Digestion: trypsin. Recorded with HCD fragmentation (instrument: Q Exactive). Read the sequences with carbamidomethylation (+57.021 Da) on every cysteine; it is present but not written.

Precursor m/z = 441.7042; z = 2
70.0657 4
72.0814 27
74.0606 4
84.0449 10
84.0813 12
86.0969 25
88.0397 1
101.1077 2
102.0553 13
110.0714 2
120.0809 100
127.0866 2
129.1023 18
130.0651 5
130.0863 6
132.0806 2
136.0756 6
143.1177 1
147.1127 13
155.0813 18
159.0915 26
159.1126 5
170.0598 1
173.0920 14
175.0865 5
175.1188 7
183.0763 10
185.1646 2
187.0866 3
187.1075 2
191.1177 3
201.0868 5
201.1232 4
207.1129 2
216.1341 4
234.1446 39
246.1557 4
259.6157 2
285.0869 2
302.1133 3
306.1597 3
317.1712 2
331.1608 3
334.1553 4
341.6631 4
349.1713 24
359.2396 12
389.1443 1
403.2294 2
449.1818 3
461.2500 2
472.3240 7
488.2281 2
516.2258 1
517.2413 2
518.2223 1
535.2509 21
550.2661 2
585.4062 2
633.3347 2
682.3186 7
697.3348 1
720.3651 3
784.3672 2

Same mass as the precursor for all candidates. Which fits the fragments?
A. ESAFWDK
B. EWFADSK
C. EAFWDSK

EAFWDSK, option C. Count of matched b and y ions: 1 for A, 3 for B and 7 for C.

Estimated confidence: 0.99
Marked peaks: 120.0809 [Imm-F] | 234.1446 [y2] | 159.0915 [Imm-W] | 349.1713 [y3] | 535.2509 [y4] | 129.1023 [y1-H2O] | 173.0920 [a2] | 102.0553 [a1] | 147.1127 [y1] | 84.0813 [Imm-K-NH3] | 183.0763 [b2-H2O] | 84.0449 [Imm-E-H2O] | 682.3186 [y5] | 130.0863 [y1-NH3] | 201.0868 [b2] | 216.1341 [y2-H2O] | 334.1553 [FW internal] | 341.6631 [y5^2] | 306.1597 [FW-CO internal] | 331.1608 [y3-H2O] | 449.1818 [FWD internal] | 302.1133 [WD internal] | 259.6157 [y4-NH3^2] | 101.1077 [Imm-K] | 517.2413 [y4-H2O] | 518.2223 [y4-NH3] | 389.1443 [WDS internal] | 516.2258 [b4-H2O] | 88.0397 [Imm-D]